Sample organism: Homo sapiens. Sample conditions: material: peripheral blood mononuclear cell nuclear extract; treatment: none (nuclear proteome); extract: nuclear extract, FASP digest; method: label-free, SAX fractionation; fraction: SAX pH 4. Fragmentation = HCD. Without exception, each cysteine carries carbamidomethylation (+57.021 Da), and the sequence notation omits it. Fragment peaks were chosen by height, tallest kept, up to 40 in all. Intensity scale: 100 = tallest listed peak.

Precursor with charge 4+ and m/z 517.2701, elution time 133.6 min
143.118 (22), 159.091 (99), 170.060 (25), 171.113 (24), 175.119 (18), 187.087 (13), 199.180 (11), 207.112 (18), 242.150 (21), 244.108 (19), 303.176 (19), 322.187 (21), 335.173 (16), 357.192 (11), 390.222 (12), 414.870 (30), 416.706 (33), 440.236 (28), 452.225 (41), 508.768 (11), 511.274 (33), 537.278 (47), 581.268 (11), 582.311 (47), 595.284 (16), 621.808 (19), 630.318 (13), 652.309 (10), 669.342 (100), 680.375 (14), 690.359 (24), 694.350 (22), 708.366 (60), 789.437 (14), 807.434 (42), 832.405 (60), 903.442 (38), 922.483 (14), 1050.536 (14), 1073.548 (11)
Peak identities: y1 at 175.119, y2 at 303.176, y3 at 440.236, y4 at 511.274, y5 at 582.311, y6 at 669.342, y6²⁺ at 335.173, y7 at 832.405, y7²⁺ at 416.706, y8 at 903.442, y8²⁺ at 452.225, y9²⁺ at 508.768, y10 at 1073.548, y10²⁺ at 537.278, y11²⁺ at 630.318, b7 at 708.366, b8 at 807.434, b10 at 1050.536, y11-NH3²⁺ at 621.808, b7-H2O at 690.359, a2 at 199.180, a7 at 680.375, int(LG-CO) at 143.118, int(LG) at 171.113, int(GLA) at 242.150, int(WG) at 244.108, int(AVW) at 357.192, imm(W) at 159.091
Top candidate: LLGHTDAVWGLAYSAAHQR (secure)
PTMs: none
Elemental formula: C93H140N28O26
Precursor mass error: +0.9 ppm
Intensity explained: 81%
Protein's organism: Homo sapiens
Observed mass: 2065.051 Da
Stretches of unproven order: L1-A7